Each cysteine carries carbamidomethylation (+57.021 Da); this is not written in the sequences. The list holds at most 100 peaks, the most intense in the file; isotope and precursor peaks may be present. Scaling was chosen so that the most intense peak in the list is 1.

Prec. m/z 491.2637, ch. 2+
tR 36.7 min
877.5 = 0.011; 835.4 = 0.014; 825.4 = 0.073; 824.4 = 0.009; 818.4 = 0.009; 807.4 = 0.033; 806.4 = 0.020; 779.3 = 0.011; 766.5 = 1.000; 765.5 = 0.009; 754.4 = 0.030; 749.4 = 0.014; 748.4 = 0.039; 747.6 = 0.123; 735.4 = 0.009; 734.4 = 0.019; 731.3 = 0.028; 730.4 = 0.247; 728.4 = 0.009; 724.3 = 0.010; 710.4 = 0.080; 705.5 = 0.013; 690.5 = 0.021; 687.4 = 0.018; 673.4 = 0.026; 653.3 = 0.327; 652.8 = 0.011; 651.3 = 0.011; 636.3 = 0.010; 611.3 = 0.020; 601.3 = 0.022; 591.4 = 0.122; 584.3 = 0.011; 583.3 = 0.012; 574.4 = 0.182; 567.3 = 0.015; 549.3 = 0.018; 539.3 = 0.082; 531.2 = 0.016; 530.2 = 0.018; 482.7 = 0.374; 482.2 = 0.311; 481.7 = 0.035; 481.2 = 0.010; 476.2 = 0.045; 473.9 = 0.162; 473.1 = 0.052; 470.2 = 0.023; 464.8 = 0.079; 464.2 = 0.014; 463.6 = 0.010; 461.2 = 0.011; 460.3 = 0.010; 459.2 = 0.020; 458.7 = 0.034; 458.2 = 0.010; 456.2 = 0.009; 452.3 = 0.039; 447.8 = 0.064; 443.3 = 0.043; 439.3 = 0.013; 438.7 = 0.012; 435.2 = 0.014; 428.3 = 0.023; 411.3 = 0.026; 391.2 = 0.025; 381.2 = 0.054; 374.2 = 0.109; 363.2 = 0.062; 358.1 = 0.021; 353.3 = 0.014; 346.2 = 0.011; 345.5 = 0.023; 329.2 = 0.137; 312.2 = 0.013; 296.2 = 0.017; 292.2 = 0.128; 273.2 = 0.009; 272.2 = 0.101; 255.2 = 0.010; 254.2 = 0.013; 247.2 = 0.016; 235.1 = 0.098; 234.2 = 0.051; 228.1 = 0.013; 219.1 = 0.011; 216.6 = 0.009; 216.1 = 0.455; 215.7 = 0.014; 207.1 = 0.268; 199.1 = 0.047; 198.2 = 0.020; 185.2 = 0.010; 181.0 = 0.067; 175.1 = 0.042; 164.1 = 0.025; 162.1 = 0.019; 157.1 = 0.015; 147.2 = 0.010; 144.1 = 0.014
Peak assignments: [(175.1, "y1"), (207.1, "a2"), (235.1, "b2"), (272.2, "y2"), (292.2, "b3"), (363.2, "a4"), (374.2, "y6 2+ or b4-NH3"), (391.2, "b4"), (411.3, "y3-NH3"), (428.3, "y3"), (447.8, "y7 2+"), (482.7, "precursor-H2O 2+"), (574.4, "y4-NH3"), (591.4, "y4"), (673.4, "y5-NH3"), (690.5, "y5"), (710.4, "b6"), (730.4, "y6-NH3"), (731.3, "y6-NH3 M+1"), (747.6, "y6"), (748.4, "y6 M+1"), (807.4, "b7")]
Proposed sequence: SFGVYRPR 99%
PTMs: none | Calculated monoisotopic mass: 980.5192 Da | Mass error: -6.5 ppm | Share of listed intensity explained: 36% | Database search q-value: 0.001 | Measured neutral mass: 980.513 Da | Stretches of unproven order: none

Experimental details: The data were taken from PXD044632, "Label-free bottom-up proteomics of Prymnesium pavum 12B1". The analysed material came from Prymnesium parvum. Sample conditions: strain: 12B1; material: lyophilized cell pellet; extract: tryptic peptides (urea/SDS lysate). enzyme=trypsin. Instrument: Orbitrap Fusion (fragmentation by CID). The fragment scans are low resolution (about ±0.5 m/z).